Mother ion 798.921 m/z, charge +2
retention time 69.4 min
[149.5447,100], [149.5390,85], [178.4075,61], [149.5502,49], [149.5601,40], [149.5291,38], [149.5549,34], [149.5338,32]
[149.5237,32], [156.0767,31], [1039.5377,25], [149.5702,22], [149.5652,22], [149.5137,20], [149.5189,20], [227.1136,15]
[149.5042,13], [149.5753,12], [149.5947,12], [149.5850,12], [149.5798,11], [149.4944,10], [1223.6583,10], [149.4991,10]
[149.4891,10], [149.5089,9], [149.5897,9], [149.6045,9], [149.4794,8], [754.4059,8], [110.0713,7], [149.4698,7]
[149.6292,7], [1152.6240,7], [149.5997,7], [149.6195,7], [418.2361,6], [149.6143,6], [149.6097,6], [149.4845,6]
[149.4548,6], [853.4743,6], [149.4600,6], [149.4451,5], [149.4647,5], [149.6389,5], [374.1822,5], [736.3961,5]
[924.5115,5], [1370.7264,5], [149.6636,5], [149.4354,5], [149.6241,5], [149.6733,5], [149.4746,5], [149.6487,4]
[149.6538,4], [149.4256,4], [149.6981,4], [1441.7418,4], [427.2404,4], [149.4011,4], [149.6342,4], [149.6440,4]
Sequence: (+304.21)-GFTGSVADLAFAH
Confidence: highly likely, 90%
Chemical formula: C67[13C]7H110N16[15N]2O21
Theoretical neutral mass: 1595.8268 Da
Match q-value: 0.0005
Taxon: Homo sapiens
Order not fixed by the main ion series: G1-S5
Fragment matches:
[149.5447,100] <unknown>, [149.5390,85] <unknown>, [178.4075,61] <unknown>, [149.5502,49] <unknown>, [149.5601,40] <unknown>, [149.5291,38] <unknown>, [149.5549,34] <unknown>, [149.5338,32] <unknown>
[149.5237,32] <unknown>, [156.0767,31] <y1>, [1039.5377,25] <b8>, [149.5702,22] <unknown>, [149.5652,22] <unknown>, [149.5137,20] <unknown>, [149.5189,20] <unknown>, [227.1136,15] <y2>
[149.5042,13] <unknown>, [149.5753,12] <unknown>, [149.5947,12] <unknown>, [149.5850,12] <unknown>, [149.5798,11] <unknown>, [149.4944,10] <unknown>, [1223.6583,10] <b10>, [149.4991,10] <unknown>
[149.4891,10] <unknown>, [149.5089,9] <unknown>, [149.5897,9] <unknown>, [149.6045,9] <unknown>, [149.4794,8] <unknown>, [754.4059,8] <b5>, [110.0713,7] <immonium H>, [149.4698,7] <unknown>
[149.6292,7] <unknown>, [1152.6240,7] <b9>, [149.5997,7] <unknown>, [149.6195,7] <unknown>, [418.2361,6] <unknown>, [149.6143,6] <unknown>, [149.6097,6] <unknown>, [149.4845,6] <unknown>
[149.4548,6] <unknown>, [853.4743,6] <b6>, [149.4600,6] <unknown>, [149.4451,5] <unknown>, [149.4647,5] <unknown>, [149.6389,5] <unknown>, [374.1822,5] <y3>, [736.3961,5] <b5-H2O>
[924.5115,5] <b7>, [1370.7264,5] <b11>, [149.6636,5] <unknown>, [149.4354,5] <unknown>, [149.6241,5] <unknown>, [149.6733,5] <unknown>, [149.4746,5] <unknown>, [149.6487,4] <unknown>
[149.6538,4] <unknown>, [149.4256,4] <unknown>, [149.6981,4] <unknown>, [1441.7418,4] <unknown>, [427.2404,4] <unknown>, [149.4011,4] <unknown>, [149.6342,4] <unknown>, [149.6440,4] <unknown>

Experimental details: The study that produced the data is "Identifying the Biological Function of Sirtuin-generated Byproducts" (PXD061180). The origin of the sample is Homo sapiens. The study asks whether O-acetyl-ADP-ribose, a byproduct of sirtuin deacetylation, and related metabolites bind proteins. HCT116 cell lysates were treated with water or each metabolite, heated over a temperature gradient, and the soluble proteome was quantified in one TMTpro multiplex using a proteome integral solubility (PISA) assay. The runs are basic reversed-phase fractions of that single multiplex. The sample: strain: HCT116; material: cell lysate; extract: soluble fraction after 48-58 °C heat gradient; multiplexed treatments: water control, O-acetyl-ADP-ribose, ADP-ribose, nicotinamide, NAD, AMP (1 mM each). Protein cleavage by trypsin. Note that the data were acquired on Orbitrap Fusion Lumos with HCD fragmentation.